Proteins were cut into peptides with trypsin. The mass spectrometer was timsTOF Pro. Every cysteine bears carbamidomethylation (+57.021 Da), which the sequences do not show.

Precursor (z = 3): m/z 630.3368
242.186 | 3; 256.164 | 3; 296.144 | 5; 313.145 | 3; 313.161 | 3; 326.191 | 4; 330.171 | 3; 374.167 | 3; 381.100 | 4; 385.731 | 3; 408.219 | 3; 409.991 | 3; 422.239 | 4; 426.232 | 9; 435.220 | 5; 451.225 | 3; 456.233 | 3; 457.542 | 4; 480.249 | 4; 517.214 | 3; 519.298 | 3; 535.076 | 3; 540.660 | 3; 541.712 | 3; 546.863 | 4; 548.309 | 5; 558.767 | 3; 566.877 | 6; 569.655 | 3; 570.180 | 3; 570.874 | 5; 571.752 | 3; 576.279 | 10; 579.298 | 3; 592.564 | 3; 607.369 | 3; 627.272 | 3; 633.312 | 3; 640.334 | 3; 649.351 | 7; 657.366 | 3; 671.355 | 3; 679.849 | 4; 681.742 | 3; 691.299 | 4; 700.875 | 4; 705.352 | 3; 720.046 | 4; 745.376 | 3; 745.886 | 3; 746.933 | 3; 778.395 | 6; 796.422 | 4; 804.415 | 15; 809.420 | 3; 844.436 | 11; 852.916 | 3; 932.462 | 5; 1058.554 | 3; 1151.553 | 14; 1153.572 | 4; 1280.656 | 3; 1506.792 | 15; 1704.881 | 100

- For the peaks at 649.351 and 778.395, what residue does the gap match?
  A gap of 129.044 fits glutamate (E), residue mass 129.043.

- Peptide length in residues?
  It has 17 residues.

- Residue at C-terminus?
  The residue is lysine (K).

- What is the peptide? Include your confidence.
  ALPTNLKPFEETLSSNK (prob. 0.99)

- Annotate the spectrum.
  LK internal (242.19) | y3-H2O (330.17) | LPTN internal (426.23) | y4 (435.22) | b5-NH3 (480.25) | y5 (548.31) | y10(2+) (576.28) | y11(2+) (640.33) | y6 (649.35) | b12(2+) (671.36) | y13-NH3(2+) (745.38) | y7 (778.40) | y14(2+) (804.42) | y15-NH3(2+) (844.44) | y10 (1151.55) | y13 (1506.79) | y15 (1704.88)